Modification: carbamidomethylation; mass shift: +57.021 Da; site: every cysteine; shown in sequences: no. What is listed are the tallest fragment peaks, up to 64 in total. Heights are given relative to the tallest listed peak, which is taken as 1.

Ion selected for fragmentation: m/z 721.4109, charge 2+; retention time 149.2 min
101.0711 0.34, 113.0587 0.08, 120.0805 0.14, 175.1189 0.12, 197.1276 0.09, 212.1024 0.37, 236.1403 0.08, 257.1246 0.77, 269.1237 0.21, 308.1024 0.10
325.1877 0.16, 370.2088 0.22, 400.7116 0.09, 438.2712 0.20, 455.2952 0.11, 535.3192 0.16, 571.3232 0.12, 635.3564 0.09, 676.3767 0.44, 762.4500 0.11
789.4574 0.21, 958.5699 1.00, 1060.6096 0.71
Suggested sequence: NPGLTGILPGSLFR (90%)
Elemental formula: C66H108N18O18; Error: -1.1 ppm; Matched intensity: 39%; Bonds covered: 6 of 13; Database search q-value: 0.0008
Peak annotations:
y10 1060.6096
y6 676.3767
b2 212.1024
y7 789.4574
b3 269.1237
imm F 120.0805
y1 175.1189
b7-H2O 635.3564

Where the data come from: Species sampled: Mus musculus. Conditions of this sample: strain: Pkd1 flox/flox; Pax8rtTA; TetOCre; material: primary kidney cell culture; extract: anti-Anks3 immunoprecipitate, 75 kDa gel band. Digest: trypsin. The peptides were measured on Q Exactive Plus.